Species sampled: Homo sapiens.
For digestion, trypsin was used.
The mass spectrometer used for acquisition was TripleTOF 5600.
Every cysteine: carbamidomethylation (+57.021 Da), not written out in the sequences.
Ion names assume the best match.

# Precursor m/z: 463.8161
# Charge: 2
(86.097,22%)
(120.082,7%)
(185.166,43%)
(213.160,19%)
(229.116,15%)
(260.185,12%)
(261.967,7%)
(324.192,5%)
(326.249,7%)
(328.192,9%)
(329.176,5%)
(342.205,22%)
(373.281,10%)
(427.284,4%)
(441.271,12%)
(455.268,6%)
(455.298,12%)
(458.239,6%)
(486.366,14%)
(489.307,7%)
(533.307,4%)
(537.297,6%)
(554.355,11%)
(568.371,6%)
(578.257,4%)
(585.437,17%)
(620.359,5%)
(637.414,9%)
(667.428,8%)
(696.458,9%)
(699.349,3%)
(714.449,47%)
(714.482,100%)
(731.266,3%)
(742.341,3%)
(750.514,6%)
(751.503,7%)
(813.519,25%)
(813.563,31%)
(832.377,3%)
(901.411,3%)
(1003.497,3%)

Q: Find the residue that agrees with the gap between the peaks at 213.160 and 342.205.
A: The distance between the peaks is 129.045, which fits the residue mass of glutamate (E), 129.043.

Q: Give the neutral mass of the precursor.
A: Computed: 925.618 Da. Method: (m/z − 1.00728) × 2.

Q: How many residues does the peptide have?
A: 8 residues.

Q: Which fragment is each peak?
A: 373.281 is y3 +LIK; 486.366 is y4 +L; 585.437 is y5 +V; 714.482 is y6 +E; 213.160 is b2 +IV; 342.205 is b3 +E; 441.271 is b4 +V; 554.355 is b5 +L; 696.458 is y6-H2O; 324.192 is b3-H2O; 185.166 is a2; 229.116 is internal-VE; 86.097 is immonium L/I

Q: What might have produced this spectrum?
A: IVEVLLIK 0.99

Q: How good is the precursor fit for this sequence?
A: The calculated m/z is 463.8179, so the error is -3.8 ppm.

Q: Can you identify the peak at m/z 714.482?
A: At m/z 714.482 the ion is y6, which denotes the last 6 residues (EVLLIK), charge 1+.